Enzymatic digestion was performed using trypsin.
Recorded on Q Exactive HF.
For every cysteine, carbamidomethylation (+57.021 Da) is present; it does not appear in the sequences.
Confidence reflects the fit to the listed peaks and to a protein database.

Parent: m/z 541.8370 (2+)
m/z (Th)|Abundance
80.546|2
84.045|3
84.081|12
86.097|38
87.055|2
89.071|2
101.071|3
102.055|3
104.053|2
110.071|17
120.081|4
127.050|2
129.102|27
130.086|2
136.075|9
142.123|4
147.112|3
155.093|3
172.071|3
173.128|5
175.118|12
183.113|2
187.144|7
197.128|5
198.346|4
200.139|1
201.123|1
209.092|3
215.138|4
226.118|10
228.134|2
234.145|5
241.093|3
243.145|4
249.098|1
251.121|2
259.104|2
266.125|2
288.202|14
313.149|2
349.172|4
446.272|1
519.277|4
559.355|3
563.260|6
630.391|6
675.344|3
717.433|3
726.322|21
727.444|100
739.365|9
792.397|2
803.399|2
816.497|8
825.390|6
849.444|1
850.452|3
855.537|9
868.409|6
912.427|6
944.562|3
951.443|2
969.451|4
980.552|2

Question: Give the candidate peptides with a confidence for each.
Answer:
  INKPALSLAR	0.99

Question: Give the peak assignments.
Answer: 175.118 is y1, 446.272 is y4, 559.355 is y5, 630.391 is y6, 727.444 is y7, 855.537 is y8, 228.134 is b2, 200.139 is a2, 84.081 is K-NH3 immonium, 86.097 is L/I immonium, 87.055 is N immonium
Further peaks fit a co-eluting peptide: LTEGYGIDSK [z=2] - 147.112 is y1, 215.138 is b2, 234.145 is y2, 349.172 is y3, 519.277 is y5, 739.365 is y7, 969.451 is y9